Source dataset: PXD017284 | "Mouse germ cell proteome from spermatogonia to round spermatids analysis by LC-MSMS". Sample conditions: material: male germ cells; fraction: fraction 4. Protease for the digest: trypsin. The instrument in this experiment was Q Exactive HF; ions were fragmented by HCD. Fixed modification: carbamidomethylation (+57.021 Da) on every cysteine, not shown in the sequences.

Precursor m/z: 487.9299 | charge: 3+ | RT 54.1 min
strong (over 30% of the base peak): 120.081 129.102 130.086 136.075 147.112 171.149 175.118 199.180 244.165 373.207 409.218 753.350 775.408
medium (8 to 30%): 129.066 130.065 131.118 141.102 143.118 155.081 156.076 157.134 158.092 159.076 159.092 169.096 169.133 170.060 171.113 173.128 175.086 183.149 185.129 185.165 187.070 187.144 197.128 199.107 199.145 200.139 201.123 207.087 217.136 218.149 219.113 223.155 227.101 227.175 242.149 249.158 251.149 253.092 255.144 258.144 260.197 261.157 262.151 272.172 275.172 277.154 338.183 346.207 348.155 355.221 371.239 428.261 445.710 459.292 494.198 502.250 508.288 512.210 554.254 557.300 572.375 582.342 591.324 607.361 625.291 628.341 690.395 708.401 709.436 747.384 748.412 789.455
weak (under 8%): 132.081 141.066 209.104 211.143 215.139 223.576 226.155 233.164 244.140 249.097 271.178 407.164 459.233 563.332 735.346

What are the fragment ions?
147.112: y1 +K, 218.149: y2 +A, 275.172: y3 +G, 346.207: y4 +A, 459.292: y5 +L, 572.375: y6 +L, 709.436: y7 +H, 355.221: y7^2, 253.092: b2 +HN[Deamidated], 512.210: b5 +ATS, 625.291: b6 +L, 753.350: b7 +Q, 445.710: b8^2 +H, 502.250: b9^2 +L, 129.102: y1-H2O, 130.086: y1-NH3, 200.139: y2-H2O, 201.123: y2-NH3, 258.144: y3-NH3, 407.164: b4-H2O, 494.198: b5-H2O, 735.346: b7-H2O, 242.149: int(LAG), 373.207: int(ATSL)

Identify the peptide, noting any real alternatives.
HN[Deamidated]ATSLQHLLAGAK
Match probability: 0.98

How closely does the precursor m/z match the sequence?
Calculated m/z 487.9318 implies an error of -3.9 ppm.

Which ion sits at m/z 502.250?
m/z 502.250: b9^2, the first 9 residues (HNATSLQHL), charge 2+.

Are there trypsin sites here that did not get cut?
Count: 0.